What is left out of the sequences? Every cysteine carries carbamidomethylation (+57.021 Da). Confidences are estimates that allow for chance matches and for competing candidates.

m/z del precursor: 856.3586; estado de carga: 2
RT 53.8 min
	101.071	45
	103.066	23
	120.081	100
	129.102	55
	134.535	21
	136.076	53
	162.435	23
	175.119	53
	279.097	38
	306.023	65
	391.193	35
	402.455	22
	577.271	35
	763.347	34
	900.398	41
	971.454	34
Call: YDFEADAHWWSER
ID confidence: almost certain
Mods: none
Elemental formula: C79H98N20O24
Calculated mass: 1710.7063 Da
Precursor error: -2.1 ppm
From protein: Ammonium transporter Rh type C (RHCG, Q9UBD6)
Location: 32-44
Organism: Homo sapiens
Residues whose order the peaks leave open: Y1-D2, F3-D6, S11-E12
What each peak is: 175.12 -> y(1) | 391.19 -> y(3) | 577.27 -> y(4) | 763.35 -> y(5) | 900.40 -> y(6) | 971.45 -> y(7) | 279.10 -> b(2) | 120.08 -> immonium F | 136.08 -> immonium Y

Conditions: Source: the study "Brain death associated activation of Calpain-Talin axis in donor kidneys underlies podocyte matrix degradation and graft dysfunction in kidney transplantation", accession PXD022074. Organism(s): Homo sapiens. Sample conditions: run type: fraction series; material: kidney cortex biopsy, pooled; fraction: gel slice 06. The protease here was trypsin. MS used: Q Exactive HF.